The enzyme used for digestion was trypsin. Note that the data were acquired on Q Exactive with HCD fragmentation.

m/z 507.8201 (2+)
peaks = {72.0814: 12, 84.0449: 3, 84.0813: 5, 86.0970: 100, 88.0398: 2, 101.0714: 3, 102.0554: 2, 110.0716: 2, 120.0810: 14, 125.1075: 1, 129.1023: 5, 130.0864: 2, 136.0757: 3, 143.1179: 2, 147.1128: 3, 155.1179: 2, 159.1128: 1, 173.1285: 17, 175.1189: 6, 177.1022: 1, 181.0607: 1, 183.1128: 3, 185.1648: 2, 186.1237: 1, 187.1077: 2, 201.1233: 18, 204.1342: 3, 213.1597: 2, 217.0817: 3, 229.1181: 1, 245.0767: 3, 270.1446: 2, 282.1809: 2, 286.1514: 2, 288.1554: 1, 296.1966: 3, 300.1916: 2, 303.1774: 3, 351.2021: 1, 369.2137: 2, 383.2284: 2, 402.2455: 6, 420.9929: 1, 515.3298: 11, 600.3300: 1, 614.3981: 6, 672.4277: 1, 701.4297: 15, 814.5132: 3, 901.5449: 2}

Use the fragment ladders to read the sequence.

Precursor at m/z 507.8201 and 2+, hence neutral mass 1013.626 Da.

y ladder (C-terminus first), start = water + proton (19.018):
y1 175.1189: +156.1011 = R
y2 303.1774: +128.0585 = Q
y3 402.2455: +99.0681 = V
y4 515.3298: +113.0843 = L/I
y5 614.3981: +99.0683 = V
y6 701.4297: +87.0316 = S
y7 814.5132: +113.0835 = L/I
y8 901.5449: +87.0317 = S
From the last y ion to the whole peptide (MH+): 113.09 = L/I

The peptide comes out as LSISVLVQR, calculated mass 1013.623 Da. The mass differences alone cannot distinguish L from I.

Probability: 0.99
Matched peaks: [(175.1189, "y1"), (303.1774, "y2"), (402.2455, "y3"), (515.3298, "y4"), (614.3981, "y5"), (701.4297, "y6"), (814.5132, "y7"), (901.5449, "y8"), (201.1233, "b2"), (286.1514, "y2-NH3"), (183.1128, "b2-H2O"), (296.1966, "b3-H2O"), (383.2284, "b4-H2O"), (173.1285, "a2"), (159.1128, "int(SV-CO)"), (185.1648, "int(VL-CO)"), (187.1077, "int(SV)"), (213.1597, "int(VL)"), (270.1446, "int(SIS-H2O)"), (282.1809, "int(ISV-H2O)"), (288.1554, "int(SIS)"), (300.1916, "int(ISV)"), (72.0814, "imm V"), (84.0449, "imm Q-NH3"), (86.0970, "imm L/I"), (101.0714, "imm Q")]